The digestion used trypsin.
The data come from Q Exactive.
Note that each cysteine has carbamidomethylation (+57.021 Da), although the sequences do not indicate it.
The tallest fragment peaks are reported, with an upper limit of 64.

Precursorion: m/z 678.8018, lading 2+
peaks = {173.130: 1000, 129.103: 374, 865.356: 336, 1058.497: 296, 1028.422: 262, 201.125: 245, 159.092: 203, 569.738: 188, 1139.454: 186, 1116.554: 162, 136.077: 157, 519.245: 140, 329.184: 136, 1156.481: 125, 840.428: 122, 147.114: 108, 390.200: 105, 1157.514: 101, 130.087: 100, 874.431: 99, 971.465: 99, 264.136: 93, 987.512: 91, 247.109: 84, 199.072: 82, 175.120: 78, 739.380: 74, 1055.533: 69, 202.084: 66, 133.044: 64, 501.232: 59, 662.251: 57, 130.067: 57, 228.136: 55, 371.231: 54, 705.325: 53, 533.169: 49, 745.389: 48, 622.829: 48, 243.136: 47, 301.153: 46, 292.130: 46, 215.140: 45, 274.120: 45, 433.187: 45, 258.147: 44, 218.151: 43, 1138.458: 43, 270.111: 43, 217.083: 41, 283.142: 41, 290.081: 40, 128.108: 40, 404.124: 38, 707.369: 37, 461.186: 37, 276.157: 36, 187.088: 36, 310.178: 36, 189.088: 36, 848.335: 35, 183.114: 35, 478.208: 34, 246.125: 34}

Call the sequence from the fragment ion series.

For precursor m/z 678.8018 and charge 2+: neutral mass 1355.589 Da.

y series (read from the C-terminus; start 19.018, water plus a proton):
y1 147.114: +128.096 = K
y2 276.157: +129.043 = E
y3 390.200: +114.043 = N
y4 519.245: +129.045 = E
y6 865.356: +346.111 = a gap consistent with C(+57.02) + W
y7 1028.422: +163.066 = Y
y8 1156.481: +128.059 = Q
From the final y ion to the full peptide (MH+): 200.12 = a gap consistent with L/I + S, or T + V

Take a proton (1.007) as the start and read the b series from the N-terminus:
b2 201.125: +200.118 = a gap consistent with L/I + S, or T + V
b3 329.184: +128.059 = Q

What the steps support is [gap 200.118]QY[gap 346.111]ENEK; they leave the rest open.

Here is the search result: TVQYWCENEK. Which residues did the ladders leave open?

200.118 Da is TV, whose residues add up to 200.116.
346.111 Da is WC(cam), whose residues add up to 346.110.
Peptide mass: 1355.582 Da (calculated).

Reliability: 99%
Annotated peaks: 173.130 [a2], 129.103 [y1-H2O], 865.356 [y6], 1028.422 [y7], 201.125 [b2], 159.092 [imm. W], 569.738 [y8-H2O²⁺], 1139.454 [y8-NH3], 136.077 [imm. Y], 519.245 [y4], 329.184 [b3], 1156.481 [y8], 147.114 [y1], 390.200 [y3], 130.087 [y1-NH3], 264.136 [QY-CO internal], 133.044 [imm. C(cam)], 501.232 [y4-H2O], 662.251 [y5-NH3], 228.136 [VQ internal], 533.169 [CENE internal], 292.130 [QY internal], 433.187 [y6²⁺], 258.147 [y2-H2O], 290.081 [CE internal], 404.124 [CEN internal], 276.157 [y2], 848.335 [y6-NH3], 183.114 [b2-H2O]